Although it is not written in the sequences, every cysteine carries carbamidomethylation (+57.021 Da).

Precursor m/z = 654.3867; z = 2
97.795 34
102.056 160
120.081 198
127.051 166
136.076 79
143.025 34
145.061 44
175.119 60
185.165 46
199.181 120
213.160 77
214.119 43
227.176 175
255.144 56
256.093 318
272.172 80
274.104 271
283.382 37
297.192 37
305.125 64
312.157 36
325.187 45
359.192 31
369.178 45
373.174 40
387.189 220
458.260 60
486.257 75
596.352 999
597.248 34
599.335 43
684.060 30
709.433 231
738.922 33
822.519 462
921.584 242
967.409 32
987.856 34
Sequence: GSEIVLIPAGVPR, 99%
Formula: C59H102N16O17 | Calculated mass: 1306.7609 Da | Precursor mass error: -1.6 ppm | Intensity explained: 84% | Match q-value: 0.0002 | Neutral mass: 1306.759 Da | Order not shown by the fragments: G1-S2, P8-V11
Peak annotations: 175.119 -> y1, 272.172 -> y2, 596.352 -> y6, 709.433 -> y7, 822.519 -> y8, 921.584 -> y9, 145.061 -> b2, 274.104 -> b3, 387.189 -> b4, 486.257 -> b5, 599.335 -> b6, 255.144 -> y2-NH3, 127.051 -> b2-H2O, 256.093 -> b3-H2O, 369.178 -> b4-H2O, 359.192 -> a4, 458.260 -> a5, 185.165 -> int. IV-CO, 199.181 -> int. LI-CO, 213.160 -> int. IV, 227.176 -> int. LI, 325.187 -> int. PAGV, 102.056 -> Imm-E

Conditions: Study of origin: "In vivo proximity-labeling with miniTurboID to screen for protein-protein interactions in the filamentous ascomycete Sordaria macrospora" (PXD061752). Biological source: Sordaria macrospora. The sample: material: mycelium, biotin affinity-enriched proteins; medium: Biomalt maize medium. Digestion was done with trypsin. What were the spectra measured on? Q Exactive HF. Multiply charged fragments may be listed at their singly charged m/z, since the data were charge-deconvoluted.